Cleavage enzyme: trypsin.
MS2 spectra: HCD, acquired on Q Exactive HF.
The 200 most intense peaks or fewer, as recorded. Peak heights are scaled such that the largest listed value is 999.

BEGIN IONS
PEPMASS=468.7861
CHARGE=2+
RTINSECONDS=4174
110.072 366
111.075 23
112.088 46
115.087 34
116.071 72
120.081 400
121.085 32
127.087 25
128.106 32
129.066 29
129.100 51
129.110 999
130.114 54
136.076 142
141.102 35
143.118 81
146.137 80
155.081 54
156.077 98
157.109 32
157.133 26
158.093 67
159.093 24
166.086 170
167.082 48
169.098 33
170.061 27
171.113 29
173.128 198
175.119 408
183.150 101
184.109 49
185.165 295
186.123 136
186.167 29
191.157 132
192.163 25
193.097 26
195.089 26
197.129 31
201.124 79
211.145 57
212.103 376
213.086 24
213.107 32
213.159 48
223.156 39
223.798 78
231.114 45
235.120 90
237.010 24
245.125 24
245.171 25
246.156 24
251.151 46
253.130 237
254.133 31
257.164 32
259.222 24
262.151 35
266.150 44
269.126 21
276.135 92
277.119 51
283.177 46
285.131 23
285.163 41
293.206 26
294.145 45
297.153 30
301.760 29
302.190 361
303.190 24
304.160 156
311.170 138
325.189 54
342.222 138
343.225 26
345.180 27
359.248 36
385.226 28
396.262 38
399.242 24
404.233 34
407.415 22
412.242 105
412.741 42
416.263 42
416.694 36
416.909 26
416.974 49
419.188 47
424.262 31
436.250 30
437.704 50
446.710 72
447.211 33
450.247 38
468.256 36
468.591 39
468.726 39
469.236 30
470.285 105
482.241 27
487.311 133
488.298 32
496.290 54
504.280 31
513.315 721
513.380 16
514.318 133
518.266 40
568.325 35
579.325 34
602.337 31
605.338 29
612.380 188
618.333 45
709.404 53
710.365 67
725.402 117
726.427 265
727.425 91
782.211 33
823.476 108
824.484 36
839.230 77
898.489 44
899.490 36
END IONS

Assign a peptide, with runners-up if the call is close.
LPNVPLQR
Certainty: 99%

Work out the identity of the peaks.
175.119 -> y1, 416.263 -> y3, 513.315 -> y4, 257.164 -> y4++, 612.380 -> y5, 726.427 -> y6, 823.476 -> y7, 412.242 -> y7++, 211.145 -> b2, 325.189 -> b3, 424.262 -> b4, 157.109 -> y1-H2O, 158.093 -> y1-NH3, 399.242 -> y3-NH3, 496.290 -> y4-NH3, 709.404 -> y6-NH3, 504.280 -> b5-NH3, 183.150 -> a2, 396.262 -> a4, 311.170 -> internal-PNV, 112.088 -> imm(R-NH3), 412.741 -> y7++ M+1, 514.318 -> y4 M+1, 727.425 -> y6 M+1, 824.484 -> y7 M+1

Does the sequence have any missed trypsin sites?
None.

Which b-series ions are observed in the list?
b2, b3 and b4.

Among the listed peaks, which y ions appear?
y1, y3, y4, y5, y6 and y7.

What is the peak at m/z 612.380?
m/z 612.380 represents y5, namely the last 5 residues (VPLQR), charge 1+.